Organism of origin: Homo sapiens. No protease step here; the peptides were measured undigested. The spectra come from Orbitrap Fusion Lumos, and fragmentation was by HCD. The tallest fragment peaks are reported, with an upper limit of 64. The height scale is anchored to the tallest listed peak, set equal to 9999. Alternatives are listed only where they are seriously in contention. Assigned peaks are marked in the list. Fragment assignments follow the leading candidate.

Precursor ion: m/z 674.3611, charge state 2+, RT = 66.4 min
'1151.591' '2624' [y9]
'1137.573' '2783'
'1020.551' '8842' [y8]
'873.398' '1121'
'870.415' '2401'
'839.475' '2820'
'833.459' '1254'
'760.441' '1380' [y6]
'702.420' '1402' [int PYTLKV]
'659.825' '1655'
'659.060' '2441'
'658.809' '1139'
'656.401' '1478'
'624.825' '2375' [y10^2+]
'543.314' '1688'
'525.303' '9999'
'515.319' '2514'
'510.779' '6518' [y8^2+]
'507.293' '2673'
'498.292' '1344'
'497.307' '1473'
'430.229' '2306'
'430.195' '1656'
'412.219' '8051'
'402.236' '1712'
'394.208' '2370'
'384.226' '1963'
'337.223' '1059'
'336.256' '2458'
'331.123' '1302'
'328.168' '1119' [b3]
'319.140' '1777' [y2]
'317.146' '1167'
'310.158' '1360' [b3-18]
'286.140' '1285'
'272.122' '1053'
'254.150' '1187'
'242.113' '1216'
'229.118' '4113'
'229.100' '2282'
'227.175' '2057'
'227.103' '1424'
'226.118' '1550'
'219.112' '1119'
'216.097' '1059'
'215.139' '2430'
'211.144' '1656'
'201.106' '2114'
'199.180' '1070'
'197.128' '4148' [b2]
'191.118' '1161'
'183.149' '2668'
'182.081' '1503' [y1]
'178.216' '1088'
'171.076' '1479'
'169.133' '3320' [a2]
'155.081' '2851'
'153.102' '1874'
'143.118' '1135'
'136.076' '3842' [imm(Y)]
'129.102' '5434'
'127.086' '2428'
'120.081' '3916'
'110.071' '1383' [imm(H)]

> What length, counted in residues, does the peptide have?
11 residues long.

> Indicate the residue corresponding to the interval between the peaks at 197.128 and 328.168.
They sit 131.040 apart, and that matches methionine (M) (residue mass 131.040).

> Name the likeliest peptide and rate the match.
VPMPYTLKVHY
Reliability: confident, 99%

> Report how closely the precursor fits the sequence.
Calculated m/z 674.3601 implies an error of +1.5 ppm.

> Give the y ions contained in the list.
y1, y2, y6, y8, y9 and y10.